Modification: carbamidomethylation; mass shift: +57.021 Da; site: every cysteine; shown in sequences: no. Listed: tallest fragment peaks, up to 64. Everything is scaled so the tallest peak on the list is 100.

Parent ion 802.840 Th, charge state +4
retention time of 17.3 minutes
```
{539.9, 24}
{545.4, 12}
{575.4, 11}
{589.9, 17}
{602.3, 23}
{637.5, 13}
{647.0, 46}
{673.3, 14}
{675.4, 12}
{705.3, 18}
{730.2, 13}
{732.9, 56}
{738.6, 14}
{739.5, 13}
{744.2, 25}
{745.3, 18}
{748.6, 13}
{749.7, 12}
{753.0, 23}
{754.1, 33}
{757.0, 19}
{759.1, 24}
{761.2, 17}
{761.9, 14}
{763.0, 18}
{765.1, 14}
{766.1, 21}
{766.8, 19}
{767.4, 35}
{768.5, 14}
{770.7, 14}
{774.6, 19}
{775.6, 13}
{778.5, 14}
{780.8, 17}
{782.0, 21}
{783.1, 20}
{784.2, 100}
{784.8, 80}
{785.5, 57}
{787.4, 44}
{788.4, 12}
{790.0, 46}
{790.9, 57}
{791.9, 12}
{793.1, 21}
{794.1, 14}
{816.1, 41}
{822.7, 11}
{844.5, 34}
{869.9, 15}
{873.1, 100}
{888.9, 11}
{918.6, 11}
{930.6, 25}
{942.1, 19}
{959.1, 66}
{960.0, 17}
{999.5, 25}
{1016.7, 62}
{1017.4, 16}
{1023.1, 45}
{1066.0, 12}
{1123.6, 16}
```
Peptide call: AAAGDAHTHMDVDGDGGGGGGEEREDAAGGGGAGAR [confident]
Calculated monoisotopic mass: 3207.3256 Da; Explained intensity: 46%; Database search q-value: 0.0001; Source protein: THO complex subunit 1 (CHLRE_16g695300v5, A0A2K3CS86); Protein positions: 364-399; Protein's organism: Chlamydomonas reinhardtii; Observed mass: 3207.331 Da
Fragment assignments:
```
{539.9, 24} = ?
{545.4, 12} = y7
{575.4, 11} = ?
{589.9, 17} = ?
{602.3, 23} = y8
{637.5, 13} = ?
{647.0, 46} = b13 2+
{673.3, 14} = y9
{675.4, 12} = b14 2+
{705.3, 18} = ?
{730.2, 13} = ?
{732.9, 56} = b15 2+
{738.6, 14} = ?
{739.5, 13} = ?
{744.2, 25} = y10
{745.3, 18} = ?
{748.6, 13} = ?
{749.7, 12} = ?
{753.0, 23} = ?
{754.1, 33} = ?
{757.0, 19} = ?
{759.1, 24} = ?
{761.2, 17} = ?
{761.9, 14} = ?
{763.0, 18} = ?
{765.1, 14} = ?
{766.1, 21} = ?
{766.8, 19} = ?
{767.4, 35} = ?
{768.5, 14} = ?
{770.7, 14} = ?
{774.6, 19} = ?
{775.6, 13} = ?
{778.5, 14} = ?
{780.8, 17} = ?
{782.0, 21} = ?
{783.1, 20} = ?
{784.2, 100} = b25 3+
{784.8, 80} = ?
{785.5, 57} = ?
{787.4, 44} = y18 2+
{788.4, 12} = ?
{790.0, 46} = b17 2+
{790.9, 57} = ?
{791.9, 12} = ?
{793.1, 21} = ?
{794.1, 14} = ?
{816.1, 41} = y19 2+
{822.7, 11} = ?
{844.5, 34} = y20 2+
{869.9, 15} = ?
{873.1, 100} = y21 2+
{888.9, 11} = ?
{918.6, 11} = ?
{930.6, 25} = y22 2+
{942.1, 19} = ?
{959.1, 66} = y23 2+
{960.0, 17} = ?
{999.5, 25} = ?
{1016.7, 62} = y24 2+
{1017.4, 16} = ?
{1023.1, 45} = y34 3+
{1066.0, 12} = y25 2+
{1123.6, 16} = y26 2+
```

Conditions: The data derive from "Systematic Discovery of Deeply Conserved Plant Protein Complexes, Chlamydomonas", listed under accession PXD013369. Species sampled: Chlamydomonas reinhardtii. Digestion enzyme: trypsin. Peptide fragmentation: CID. Fragment tolerance: 0.5 m/z.